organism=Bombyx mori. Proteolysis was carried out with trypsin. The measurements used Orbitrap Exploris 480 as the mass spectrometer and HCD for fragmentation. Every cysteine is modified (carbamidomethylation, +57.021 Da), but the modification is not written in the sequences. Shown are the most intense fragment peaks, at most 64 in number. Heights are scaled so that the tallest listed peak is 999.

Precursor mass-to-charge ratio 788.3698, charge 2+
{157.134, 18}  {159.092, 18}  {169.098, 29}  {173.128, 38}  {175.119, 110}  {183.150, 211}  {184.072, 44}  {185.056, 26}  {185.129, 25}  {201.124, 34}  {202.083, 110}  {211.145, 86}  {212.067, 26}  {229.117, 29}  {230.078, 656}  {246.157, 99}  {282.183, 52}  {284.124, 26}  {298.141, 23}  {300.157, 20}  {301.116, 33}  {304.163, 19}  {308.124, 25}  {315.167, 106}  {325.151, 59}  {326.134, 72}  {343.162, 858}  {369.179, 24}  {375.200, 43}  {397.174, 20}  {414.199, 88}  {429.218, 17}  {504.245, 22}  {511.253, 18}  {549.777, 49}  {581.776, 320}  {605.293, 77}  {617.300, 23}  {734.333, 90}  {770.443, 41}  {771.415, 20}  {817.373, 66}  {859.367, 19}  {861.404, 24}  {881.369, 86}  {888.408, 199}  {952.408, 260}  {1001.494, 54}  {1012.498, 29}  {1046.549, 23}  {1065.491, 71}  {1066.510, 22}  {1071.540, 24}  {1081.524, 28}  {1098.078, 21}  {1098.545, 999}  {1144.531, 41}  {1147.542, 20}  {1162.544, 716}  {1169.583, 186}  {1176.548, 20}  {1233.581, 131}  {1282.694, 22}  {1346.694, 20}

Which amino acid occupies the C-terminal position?
R, that is, arginine.

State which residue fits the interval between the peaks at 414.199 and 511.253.
It works out to 97.054, which fits proline (P) (residue mass 97.053).

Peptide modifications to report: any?
Yes. To report: oxidation on M8.

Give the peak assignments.
internal LA-CO (157.134) | internal AP (169.098) | y1 (175.119) | internal PI-CO (183.150) | internal LA (185.129) | internal DL-CO (201.124) | a2 (202.083) | internal PI (211.145) | b2-H2O (212.067) | internal DL (229.117) | b2 (230.078) | y2 (246.157) | internal LAP (282.183) | internal DLA (300.157) | a3 (315.167) | b3-H2O (325.151) | b3-NH3 (326.134) | b3 (343.162) | y3 (375.200) | b4-NH3 (397.174) | b4 (414.199) | internal PIAM[Oxidation] (429.218) | y4 (504.245) | b5 (511.253) | y10-CH4SO++ (549.777) | y10++ (581.776) | y5 (605.293) | y11++ (617.300) | y6 (734.333) | y7-CH4SO (817.373) | y7 (881.369) | y8-CH4SO (888.408) | y8 (952.408) | y9-CH4SO (1001.494) | y9 (1065.491) | y10-CH4SO (1098.545) | y10-H2O (1144.531) | y10 (1162.544) | y11-CH4SO (1169.583) | y11 (1233.581)

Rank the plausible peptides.
#1 NDLAPIAM[Oxidation]ETEEAR, 99%

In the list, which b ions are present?
b2, b3, b4 and b5.